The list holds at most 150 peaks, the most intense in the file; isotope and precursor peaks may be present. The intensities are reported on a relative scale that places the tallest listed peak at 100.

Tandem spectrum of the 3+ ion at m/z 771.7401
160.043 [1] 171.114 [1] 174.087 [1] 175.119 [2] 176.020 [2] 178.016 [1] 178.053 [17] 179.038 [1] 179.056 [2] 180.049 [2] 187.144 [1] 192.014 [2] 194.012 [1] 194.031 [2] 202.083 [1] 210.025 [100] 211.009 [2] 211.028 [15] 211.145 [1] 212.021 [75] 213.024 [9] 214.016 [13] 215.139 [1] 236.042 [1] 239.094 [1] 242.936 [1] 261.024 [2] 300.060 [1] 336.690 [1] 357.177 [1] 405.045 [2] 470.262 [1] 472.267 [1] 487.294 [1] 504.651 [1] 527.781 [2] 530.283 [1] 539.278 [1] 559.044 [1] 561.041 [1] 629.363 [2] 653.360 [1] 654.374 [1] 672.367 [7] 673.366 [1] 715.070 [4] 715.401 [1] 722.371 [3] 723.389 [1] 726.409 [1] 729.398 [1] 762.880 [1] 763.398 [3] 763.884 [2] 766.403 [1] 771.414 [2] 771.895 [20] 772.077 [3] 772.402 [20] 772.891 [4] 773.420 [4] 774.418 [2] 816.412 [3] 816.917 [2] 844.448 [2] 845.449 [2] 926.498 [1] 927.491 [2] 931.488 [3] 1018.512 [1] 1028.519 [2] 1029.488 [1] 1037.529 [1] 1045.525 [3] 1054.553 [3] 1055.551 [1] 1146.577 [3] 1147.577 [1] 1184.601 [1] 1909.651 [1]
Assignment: SNSIKVPEAQITNSATPTTTPR (strong, 90%)
PTMs: none
Formula: C97H165N29O36
Calculated mass: 2312.1972 Da
Error: +0.5 ppm
Explained intensity: 12%
Bonds covered: 12 of 21
Cleavage: one end was not made by the enzyme
Order not fixed by the main ion series: S1-N2, S3-V6, E8-A9, P17-P21
Assigned peaks: a2 174.09, y1 175.12, b2 202.08, y6^2+ 336.69, b10^2+ 527.78, b6 629.36, y6 672.37, y6 iso1 673.37, b7 726.41, y7 773.42, y7 iso1 774.42, y8 844.45, y8 iso1 845.45, b9 926.50, y9 931.49, y10-17 1028.52, b10-17 1037.53, y10 1045.53, b10 1054.55, b10 iso1 1055.55, y11 1146.58, y11 iso1 1147.58

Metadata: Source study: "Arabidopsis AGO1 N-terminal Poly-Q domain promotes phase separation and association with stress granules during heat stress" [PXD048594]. The biological material was derived from Arabidopsis thaliana. Sample details: material: seedlings, GFP immunoprecipitate. The protease here was trypsin. Note that the instrument was Q Exactive Plus.